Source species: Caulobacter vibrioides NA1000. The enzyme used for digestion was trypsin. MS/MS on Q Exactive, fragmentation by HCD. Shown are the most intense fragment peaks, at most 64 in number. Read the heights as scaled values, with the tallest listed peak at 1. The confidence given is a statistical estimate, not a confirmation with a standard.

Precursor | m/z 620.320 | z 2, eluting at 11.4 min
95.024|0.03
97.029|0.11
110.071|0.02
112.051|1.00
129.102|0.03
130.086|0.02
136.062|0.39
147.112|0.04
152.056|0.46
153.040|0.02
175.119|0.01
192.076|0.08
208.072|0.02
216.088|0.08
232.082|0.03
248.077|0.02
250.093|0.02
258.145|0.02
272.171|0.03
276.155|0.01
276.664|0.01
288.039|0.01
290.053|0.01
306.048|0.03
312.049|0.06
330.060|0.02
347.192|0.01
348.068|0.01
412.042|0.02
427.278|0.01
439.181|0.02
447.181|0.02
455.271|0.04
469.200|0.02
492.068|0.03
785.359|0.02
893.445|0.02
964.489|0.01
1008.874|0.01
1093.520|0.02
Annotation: 147.112 y1 +K, 276.155 y2 +E, 347.192 y3 +A, 785.359 y7, 455.271 b5, 276.664 b6²⁺ +P, 893.445 b9 +PED, 964.489 b10 +A, 1093.520 b11 +E, 129.102 y1-H2O, 130.086 y1-NH3, 258.145 y2-H2O, 427.278 a5
Call: ARGGLPPEDAEK [probable]
Modifications: none
Explained intensity: 10%
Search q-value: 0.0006
Protein match: Trigger factor (tig, B8GX17)
Organism: Caulobacter vibrioides